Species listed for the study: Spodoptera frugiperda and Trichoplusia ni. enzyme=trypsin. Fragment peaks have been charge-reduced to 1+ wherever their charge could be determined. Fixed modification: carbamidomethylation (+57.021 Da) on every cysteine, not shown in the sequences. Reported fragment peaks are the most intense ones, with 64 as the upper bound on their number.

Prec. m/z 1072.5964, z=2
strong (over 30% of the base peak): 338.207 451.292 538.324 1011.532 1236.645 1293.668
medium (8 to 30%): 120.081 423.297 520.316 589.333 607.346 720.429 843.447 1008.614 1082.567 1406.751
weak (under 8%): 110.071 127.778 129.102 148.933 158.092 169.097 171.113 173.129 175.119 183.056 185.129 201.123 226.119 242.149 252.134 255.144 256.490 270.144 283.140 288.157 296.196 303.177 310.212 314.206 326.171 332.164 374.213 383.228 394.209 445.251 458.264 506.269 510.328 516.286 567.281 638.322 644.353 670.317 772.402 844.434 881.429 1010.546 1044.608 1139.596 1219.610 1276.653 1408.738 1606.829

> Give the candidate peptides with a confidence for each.
1. (pyro)-QLLLSSLLGPGAPAAGAQAAAGAR 99%

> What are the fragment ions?
- y1-NH3, 158.09
- internal AP, 169.10
- internal LG, 171.11
- internal LS-CO, 173.13
- y1, 175.12
- internal LS, 201.12
- internal PGA, 226.12
- internal LSS-H2O, 270.14
- internal GPGA, 283.14
- internal LSS, 288.16
- internal LLS-H2O, 296.20
- y3, 303.18
- a3, 310.21
- internal LLS, 314.21
- b3, 338.21
- y4, 374.21
- internal PGAPA, 394.21
- a4, 423.30
- y5, 445.25
- b4, 451.29
- y12 2+, 506.27
- a5, 510.33
- y6, 516.29
- b5-H2O, 520.32
- b5, 538.32
- b6-H2O, 607.35
- y7, 644.35
- b7-H2O, 720.43
- y9, 772.40
- y10, 843.45
- y12, 1011.53
- b11-H2O, 1044.61
- y13, 1082.57
- y14, 1139.60
- y15-NH3, 1219.61
- y15, 1236.65
- y16-NH3, 1276.65
- y16, 1293.67
- y17, 1406.75

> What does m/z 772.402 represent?
m/z 772.402 is y9: the last 9 residues (GAQAAAGAR), charge 1+.

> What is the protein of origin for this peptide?
Coiled-coil domain-containing protein 137 isoform X1 (LOC118264680, A0A9R0EGU1, Spodoptera frugiperda), residues 228 to 251 (not unique: other genes encoding it, 1).

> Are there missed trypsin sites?
None present.

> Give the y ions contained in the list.
y1, y3, y4, y5, y6, y7, y9, y10, y12, y13, y14, y15, y16 and y17.